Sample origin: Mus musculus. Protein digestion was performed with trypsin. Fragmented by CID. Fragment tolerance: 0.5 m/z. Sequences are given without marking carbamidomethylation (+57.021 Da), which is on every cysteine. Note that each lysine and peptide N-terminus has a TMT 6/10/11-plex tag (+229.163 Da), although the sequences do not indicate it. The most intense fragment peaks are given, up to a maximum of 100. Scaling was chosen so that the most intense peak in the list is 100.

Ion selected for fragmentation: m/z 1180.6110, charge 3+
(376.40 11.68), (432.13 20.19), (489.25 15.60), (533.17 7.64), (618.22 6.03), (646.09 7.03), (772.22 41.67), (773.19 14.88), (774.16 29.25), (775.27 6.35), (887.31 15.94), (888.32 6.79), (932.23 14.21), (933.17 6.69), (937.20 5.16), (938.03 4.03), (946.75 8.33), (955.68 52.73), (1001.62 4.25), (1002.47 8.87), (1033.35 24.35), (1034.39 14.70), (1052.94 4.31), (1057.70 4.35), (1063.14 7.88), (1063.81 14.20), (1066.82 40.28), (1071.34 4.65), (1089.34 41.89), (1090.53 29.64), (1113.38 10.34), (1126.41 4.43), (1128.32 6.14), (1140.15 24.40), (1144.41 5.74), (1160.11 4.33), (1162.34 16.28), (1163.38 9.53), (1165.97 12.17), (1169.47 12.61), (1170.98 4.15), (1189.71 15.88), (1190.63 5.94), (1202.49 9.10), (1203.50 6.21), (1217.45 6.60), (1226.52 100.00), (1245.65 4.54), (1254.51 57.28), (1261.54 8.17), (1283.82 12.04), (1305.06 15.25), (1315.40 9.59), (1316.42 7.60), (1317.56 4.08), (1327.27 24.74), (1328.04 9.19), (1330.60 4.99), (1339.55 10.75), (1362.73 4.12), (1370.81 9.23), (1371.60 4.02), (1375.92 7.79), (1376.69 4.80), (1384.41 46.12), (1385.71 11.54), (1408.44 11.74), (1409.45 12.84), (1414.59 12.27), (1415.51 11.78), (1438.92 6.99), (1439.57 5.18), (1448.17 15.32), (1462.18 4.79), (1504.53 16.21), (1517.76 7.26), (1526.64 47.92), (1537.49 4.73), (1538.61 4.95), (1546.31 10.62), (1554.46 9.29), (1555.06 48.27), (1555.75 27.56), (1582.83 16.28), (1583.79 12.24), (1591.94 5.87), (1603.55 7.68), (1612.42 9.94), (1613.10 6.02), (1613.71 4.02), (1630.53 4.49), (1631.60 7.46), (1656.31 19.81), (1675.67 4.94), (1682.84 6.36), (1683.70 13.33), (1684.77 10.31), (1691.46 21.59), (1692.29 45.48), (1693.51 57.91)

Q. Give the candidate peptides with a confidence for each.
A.
- SDTLQISDLLVSESREEFVETCPGELK (confidence 0.99)

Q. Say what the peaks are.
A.
489.25  y2
618.22  y3
772.22  y5
932.23  y6
1033.35  y7
1162.34  y8
1261.54  y9
1408.44  y10
1537.49  y11
955.68  y14 2+
1063.81  y16 2+
1113.38  y17 2+
1169.47  y18 2+
1226.52  y19 2+
1283.82  y20 2+
1327.27  y21 2+
1448.17  y23 2+
1504.53  y24 2+
1555.06  y25 2+
1612.42  y26 2+
432.13  b2
533.17  b3
646.09  b4
774.16  b5
887.31  b6
1089.34  b8
1202.49  b9
1315.40  b10
1414.59  b11
1630.53  b13
1002.47  b16 2+
1066.82  b17 2+
1140.15  b18 2+
1189.71  b19 2+
1254.51  b20 2+
1305.06  b21 2+
1384.41  b22 2+
1526.64  b25 2+
1582.83  b26 2+
1144.41  y8-H2O
1071.34  b8-H2O
773.19  y5 M+1
775.27  b5 M+1
888.32  b6 M+1
933.17  y6 M+1
1034.39  y7 M+1
1090.53  b8 M+1
1163.38  y8 M+1
1203.50  b9 M+1
1316.42  b10 M+1
1409.45  y10 M+1
1415.51  b11 M+1
1538.61  y11 M+1

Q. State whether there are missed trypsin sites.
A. 1 missed, following R15.